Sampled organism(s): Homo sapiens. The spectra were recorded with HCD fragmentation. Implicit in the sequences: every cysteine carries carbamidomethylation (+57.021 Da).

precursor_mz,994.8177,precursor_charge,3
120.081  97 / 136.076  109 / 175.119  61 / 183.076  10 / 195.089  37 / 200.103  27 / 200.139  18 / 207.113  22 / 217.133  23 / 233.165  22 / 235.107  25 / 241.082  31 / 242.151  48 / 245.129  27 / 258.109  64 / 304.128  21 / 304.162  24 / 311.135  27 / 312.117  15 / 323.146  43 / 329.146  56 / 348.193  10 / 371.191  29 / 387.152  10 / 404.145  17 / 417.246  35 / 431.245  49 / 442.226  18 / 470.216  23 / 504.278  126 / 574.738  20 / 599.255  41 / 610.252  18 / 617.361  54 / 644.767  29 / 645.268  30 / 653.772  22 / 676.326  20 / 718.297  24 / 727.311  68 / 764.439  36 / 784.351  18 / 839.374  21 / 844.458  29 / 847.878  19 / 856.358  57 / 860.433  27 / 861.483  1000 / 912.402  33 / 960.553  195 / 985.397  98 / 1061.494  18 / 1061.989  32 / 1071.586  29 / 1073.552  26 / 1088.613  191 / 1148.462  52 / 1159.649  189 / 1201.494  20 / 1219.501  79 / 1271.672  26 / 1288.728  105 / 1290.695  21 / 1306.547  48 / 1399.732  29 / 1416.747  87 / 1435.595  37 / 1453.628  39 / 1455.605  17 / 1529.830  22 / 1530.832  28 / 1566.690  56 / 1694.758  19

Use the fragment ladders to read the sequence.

The neutral mass calculated from the precursor m/z 994.8177 and charge 3+ is 2981.431 Da.

With water plus a proton (19.018) as the starting point, the y ladder from the C-terminus reads:
y1 175.119: +156.101 = R
y2 304.162: +129.043 = E
y3 417.246: +113.084 = L/I
y4 504.278: +87.032 = S
y5 617.361: +113.083 = L/I
y6 764.439: +147.078 = F
y7 861.483: +97.044 = P
y8 960.553: +99.070 = V
y9 1088.613: +128.060 = Q
y10 1159.649: +71.036 = A
y12 1416.747: +257.098 = a gap that could be A + W, or C(+57.02) + P, or E + Q
y13 1529.830: +113.083 = L/I
Step from the last y ion to MH+: 1452.61 = an unread stretch

b ladder, read from the N-terminal end, beginning with a proton (1.007):
b2 195.089: +194.082 = a gap that could be G + H
b3 323.146: +128.057 = Q
b4 470.216: +147.070 = F
b5 599.255: +129.039 = E
b 727.311: +128.056 = a gap that could be Q, or A + G
b 856.358: +129.047 = E
b 985.397: +129.039 = E
b 1148.462: +163.065 = Y
b 1219.501: +71.039 = A
b 1306.547: +87.046 = S
b 1566.690: +260.143 = a gap that could be F + L/I
b 1694.758: +128.068 = Q

Between the cleavages of b 1306.547 and y 1529.830, by the precursor mass: 147.07 = F
Between the cleavages of b 1694.758 and y 1159.649, by the precursor mass: 129.04 = E

Reading, N- to C-terminus: [194.082]QFE[128.056]EEYASFLQEAQVPFLSLER (unresolved stretches are given as masses). Each L may be isoleucine.

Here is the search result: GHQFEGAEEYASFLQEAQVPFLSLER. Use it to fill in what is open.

194.082 = GH (calculated 194.080)
128.056 = GA (calculated 128.059)
Peptide mass: 2981.420 Da (calculated).

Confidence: 0.99
Assignments: 861.483: y7; 960.553: y8; 1088.613: y9; 1159.649: y10; 504.278: y4; 136.076: imm Y; 985.397: b9; 120.081: imm F; 1416.747: y12; 1219.501: b11; 727.311: b7; 258.109: int(QE); 175.119: y1; 856.358: b8; 329.146: int(QEA); 1566.690: b14; 617.361: y5; 1148.462: b10; 431.245: y7(2+); 1306.547: b12; 242.151: int(LQ); 323.146: b3; 599.255: b5; 1435.595: b13-H2O; 195.089: b2; 764.439: y6; 417.246: y3; 912.402: b16(2+); 1061.989: b19(2+) iso1; 645.268: b12-H2O(2+) iso1; 1399.732: y12-NH3; 644.767: b12-H2O(2+); 371.191: int(LQE); 1071.586: y9-NH3; 844.458: y7-NH3; 1530.832: y13 iso1; 311.135: int(QEA-H2O); 245.129: int(PF); 200.103: int(AQ); 1271.672: y11-NH3; 235.107: int(YA); 304.162: y2; 718.297: b13-H2O(2+); 217.133: int(PF-CO); 470.216: b4; 653.772: b12(2+); 1529.830: y13; 207.113: int(YA-CO); 839.374: b15-NH3(2+); 1201.494: b11-H2O; 574.738: b10(2+); 1694.758: b15; 847.878: b15(2+); 1061.494: b19(2+); 610.252: b11(2+); 387.152: int(EGAE); 348.193: int(SFL)